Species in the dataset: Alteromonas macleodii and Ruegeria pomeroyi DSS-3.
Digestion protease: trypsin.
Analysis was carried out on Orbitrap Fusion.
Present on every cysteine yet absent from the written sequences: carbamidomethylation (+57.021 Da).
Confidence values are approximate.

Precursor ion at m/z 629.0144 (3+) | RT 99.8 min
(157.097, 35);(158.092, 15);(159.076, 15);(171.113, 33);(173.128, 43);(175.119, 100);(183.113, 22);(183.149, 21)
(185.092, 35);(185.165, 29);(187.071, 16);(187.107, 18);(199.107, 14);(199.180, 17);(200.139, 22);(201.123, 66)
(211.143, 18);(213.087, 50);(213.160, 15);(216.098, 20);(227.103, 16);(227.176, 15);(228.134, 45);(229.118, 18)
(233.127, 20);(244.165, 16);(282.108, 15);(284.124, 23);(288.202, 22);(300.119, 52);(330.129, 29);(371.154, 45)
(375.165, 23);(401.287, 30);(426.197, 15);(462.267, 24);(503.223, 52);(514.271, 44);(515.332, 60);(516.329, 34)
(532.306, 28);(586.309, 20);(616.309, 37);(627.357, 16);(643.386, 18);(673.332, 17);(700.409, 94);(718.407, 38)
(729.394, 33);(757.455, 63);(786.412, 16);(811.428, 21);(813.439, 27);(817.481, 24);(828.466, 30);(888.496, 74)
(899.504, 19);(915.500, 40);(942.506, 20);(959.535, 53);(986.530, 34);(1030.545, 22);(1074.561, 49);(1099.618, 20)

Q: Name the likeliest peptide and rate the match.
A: VAPYNQILASQGQGGLLR
Confidence: high
Also possible: n/a

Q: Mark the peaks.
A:
175.12,y1
288.20,y2
401.29,y3
515.33,y5
643.39,y6
700.41,y7
828.47,y8
915.50,y9
986.53,y10
1099.62,y11
171.11,b2
673.33,b6
786.41,b7
899.50,b8
158.09,y1-NH3
228.13,int(GGL)
375.17,int(PYN)
503.22,int(PYNQ)
616.31,int(PYNQI)
729.39,int(PYNQIL)

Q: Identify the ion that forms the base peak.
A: Ion y1 is the peak at m/z 175.119: the last residue (R), charge 1+.

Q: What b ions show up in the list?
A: b2, b6, b7 and b8.

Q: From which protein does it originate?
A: Peptidoglycan binding-like domain-containing protein (SPO2746, Q5LPV3, Ruegeria pomeroyi), residues 139 to 156.